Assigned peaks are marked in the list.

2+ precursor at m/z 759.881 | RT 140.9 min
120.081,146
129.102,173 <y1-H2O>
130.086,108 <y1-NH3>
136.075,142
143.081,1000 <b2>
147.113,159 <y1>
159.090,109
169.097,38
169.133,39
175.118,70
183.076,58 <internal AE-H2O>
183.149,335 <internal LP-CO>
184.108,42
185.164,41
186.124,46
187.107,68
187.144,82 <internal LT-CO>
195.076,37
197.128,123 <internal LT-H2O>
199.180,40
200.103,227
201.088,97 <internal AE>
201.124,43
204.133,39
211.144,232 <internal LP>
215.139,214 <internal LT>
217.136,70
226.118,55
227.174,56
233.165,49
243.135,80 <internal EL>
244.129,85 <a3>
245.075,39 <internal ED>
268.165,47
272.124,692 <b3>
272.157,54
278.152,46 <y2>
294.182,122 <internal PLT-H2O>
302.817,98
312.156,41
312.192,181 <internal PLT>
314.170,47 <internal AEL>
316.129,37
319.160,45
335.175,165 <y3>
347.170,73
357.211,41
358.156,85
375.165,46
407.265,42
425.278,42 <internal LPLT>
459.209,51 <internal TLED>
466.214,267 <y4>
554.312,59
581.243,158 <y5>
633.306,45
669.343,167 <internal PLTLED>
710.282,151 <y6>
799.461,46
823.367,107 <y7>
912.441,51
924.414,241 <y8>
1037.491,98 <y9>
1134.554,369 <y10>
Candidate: AAELPLTLEDMGMK (99%)
Elemental formula: C65H111N15O22S2 | Explained intensity: 72% | Bond coverage: 12 of 13 | Source protein: Glycerol dehydrogenase (PMI2766, B4EYT0) | Location: 306-319 | Species: Proteus mirabilis

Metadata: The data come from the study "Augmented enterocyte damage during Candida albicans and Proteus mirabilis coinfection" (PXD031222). The study covers Candida albicans and Proteus mirabilis HI4320. Sample conditions: strain: HI4320; medium: KBM cell culture medium; treatment: none (unconditioned medium); time: 5 h. Protein digestion was performed with trypsin. Measurements were performed with Q Exactive HF as the instrument.